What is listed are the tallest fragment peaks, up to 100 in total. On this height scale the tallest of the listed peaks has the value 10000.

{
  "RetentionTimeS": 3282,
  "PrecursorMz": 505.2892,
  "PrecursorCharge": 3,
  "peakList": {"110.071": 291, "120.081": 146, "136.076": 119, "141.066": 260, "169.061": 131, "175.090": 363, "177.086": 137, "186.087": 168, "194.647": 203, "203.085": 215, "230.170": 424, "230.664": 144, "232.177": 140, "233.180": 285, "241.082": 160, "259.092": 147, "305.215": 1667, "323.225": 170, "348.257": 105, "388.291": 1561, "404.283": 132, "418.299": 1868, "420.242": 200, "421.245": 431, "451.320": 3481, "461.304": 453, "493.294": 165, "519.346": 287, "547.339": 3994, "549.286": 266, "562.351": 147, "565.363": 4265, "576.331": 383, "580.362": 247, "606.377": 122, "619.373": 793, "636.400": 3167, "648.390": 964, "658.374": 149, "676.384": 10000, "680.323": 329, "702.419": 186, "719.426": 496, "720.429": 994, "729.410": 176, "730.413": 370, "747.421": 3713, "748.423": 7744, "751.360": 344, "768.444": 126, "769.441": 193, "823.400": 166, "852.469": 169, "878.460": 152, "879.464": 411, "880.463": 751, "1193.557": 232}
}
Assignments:
int. AM-CO	175.090
int. AN	186.087
int. AM	203.085
int. EE-H2O	241.082
int. EE	259.092
intact tag	305.215
b1	418.299
y1	451.320
a2	519.346
b2	547.339
y2	565.363
y3-NH3	619.373
y3	636.400
a3	648.390
b3-H2O	658.374
b3	676.384
a4	719.426
b4-H2O	729.410
b4	747.421
b5	878.460
Sequence: (tmtpro)-LEEAMANK(tmtpro)
Reliability: very strong
Monoisotopic mass: 1512.8467 Da
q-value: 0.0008
Source protein: Glutathione S-transferase omega-1 (Gsto1, Q9Z339)
Order taken from the database: none

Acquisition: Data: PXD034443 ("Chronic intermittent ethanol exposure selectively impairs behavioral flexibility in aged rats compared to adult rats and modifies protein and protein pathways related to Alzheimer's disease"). Source organism: Rattus norvegicus. Sample details: material: hippocampus; time: aged (70 weeks old at start); tmt mix: ethanol gavage and water gavage rats; fraction: 1. Proteins were proteolysed with trypsin. These spectra were measured on Q Exactive HF.